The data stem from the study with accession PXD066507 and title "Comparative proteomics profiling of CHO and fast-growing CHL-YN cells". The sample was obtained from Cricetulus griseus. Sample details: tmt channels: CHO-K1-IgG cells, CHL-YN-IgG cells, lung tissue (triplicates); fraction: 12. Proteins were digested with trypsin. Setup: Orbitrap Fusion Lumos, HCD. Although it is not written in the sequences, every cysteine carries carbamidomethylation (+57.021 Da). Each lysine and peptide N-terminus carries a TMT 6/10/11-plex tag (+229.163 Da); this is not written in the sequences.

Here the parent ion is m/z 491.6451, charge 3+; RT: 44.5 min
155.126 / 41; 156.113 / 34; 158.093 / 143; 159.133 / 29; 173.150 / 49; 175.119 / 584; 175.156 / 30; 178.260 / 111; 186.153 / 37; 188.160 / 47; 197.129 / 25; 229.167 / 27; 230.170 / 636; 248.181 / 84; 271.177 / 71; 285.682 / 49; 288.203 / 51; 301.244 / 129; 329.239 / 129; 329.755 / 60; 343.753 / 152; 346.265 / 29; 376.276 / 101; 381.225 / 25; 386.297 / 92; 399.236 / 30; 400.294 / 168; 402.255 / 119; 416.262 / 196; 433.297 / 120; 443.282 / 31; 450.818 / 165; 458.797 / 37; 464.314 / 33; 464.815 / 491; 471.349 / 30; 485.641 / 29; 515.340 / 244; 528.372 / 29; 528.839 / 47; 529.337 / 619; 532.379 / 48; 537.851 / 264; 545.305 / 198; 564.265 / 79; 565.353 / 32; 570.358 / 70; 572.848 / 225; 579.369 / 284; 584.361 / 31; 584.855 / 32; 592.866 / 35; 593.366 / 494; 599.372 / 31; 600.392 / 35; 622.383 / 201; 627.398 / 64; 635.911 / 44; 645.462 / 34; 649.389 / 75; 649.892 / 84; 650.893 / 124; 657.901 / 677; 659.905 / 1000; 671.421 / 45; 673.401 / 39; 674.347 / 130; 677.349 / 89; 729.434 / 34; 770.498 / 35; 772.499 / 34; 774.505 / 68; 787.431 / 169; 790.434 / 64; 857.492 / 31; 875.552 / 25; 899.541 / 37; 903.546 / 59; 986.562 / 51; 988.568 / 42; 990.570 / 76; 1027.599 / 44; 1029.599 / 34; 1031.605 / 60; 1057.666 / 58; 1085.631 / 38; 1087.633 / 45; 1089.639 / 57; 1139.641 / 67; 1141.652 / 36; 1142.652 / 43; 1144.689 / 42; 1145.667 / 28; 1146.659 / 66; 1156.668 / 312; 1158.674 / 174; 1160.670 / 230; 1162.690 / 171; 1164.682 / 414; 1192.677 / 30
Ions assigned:
175.119,y1
288.203,y2
416.262,y3
545.305,y4
674.347,y5
787.431,y6
1144.689,y7
572.848,y7 2+
329.239,b1
343.753,b2 2+
400.294,b3 2+
464.815,b4 2+
1057.666,b5
529.337,b5 2+
593.366,b6 2+
158.093,y1-NH3
271.177,y2-NH3
399.236,y3-NH3
584.361,b6-H2O 2+
584.855,b6-NH3 2+
301.244,a1
485.641,parent-H2O 3+
600.392,int KLE
729.434,int KLEE
230.170,tag ion
Ranked matches:
1) VKLEEQLR (secure, 99%)
Modified residues: only the fixed ones; Chemical formula: C60[13C]8H119N15[15N]2O18; Precursor error: +0.4 ppm; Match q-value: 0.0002; Observed mass: 1471.913 Da; Residues whose order the peaks leave open: none